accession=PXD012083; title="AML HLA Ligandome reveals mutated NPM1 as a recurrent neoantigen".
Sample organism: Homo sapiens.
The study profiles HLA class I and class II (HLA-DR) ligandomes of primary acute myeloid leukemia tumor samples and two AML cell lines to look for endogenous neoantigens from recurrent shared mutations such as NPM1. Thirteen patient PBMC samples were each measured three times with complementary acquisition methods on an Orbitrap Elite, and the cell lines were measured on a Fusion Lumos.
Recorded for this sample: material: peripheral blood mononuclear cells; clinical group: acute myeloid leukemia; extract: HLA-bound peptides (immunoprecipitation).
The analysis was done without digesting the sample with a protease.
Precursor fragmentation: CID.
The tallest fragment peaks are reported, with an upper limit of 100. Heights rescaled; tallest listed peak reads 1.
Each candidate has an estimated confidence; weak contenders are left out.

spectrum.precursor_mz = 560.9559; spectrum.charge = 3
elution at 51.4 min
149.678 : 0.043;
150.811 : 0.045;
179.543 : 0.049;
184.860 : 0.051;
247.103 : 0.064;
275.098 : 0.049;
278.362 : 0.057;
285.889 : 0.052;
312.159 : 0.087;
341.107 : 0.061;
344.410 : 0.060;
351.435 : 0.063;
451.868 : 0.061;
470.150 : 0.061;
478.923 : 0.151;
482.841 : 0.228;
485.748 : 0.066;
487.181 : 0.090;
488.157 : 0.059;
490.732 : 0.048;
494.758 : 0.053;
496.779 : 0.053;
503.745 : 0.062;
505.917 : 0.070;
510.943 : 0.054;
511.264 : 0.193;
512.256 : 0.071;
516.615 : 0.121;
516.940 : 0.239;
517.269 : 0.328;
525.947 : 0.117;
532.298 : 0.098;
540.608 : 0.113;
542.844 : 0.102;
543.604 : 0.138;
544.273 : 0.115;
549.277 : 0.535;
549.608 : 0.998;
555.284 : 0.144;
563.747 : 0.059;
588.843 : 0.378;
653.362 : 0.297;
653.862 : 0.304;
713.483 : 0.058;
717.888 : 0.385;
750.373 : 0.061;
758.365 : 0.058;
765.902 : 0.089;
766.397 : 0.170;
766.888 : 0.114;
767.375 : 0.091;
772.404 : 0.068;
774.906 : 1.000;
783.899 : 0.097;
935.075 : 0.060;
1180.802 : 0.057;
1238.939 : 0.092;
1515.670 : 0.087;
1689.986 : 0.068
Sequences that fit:
* HEKEVLQKAIEENN, probability 99%
PTMs: none; Calculated mass: 1679.8479 Da; Error: -1.2 ppm; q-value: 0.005; Species: Homo sapiens; Neutral mass: 1679.846 Da
Labelled peaks: 247.10 -> y2+; 312.16 -> b5++; 487.18 -> y4-H2O+; 488.16 -> y4-NH3+; 496.78 -> b8++; 532.30 -> b9++; 555.28 -> precursor-NH3+++; 588.84 -> b10++; 653.36 -> b11++; 653.86 -> b11++ isotope; 717.89 -> b12++; 765.90 -> b13-H2O++; 766.40 -> b13-NH3++; 772.40 -> y13++; 774.91 -> b13++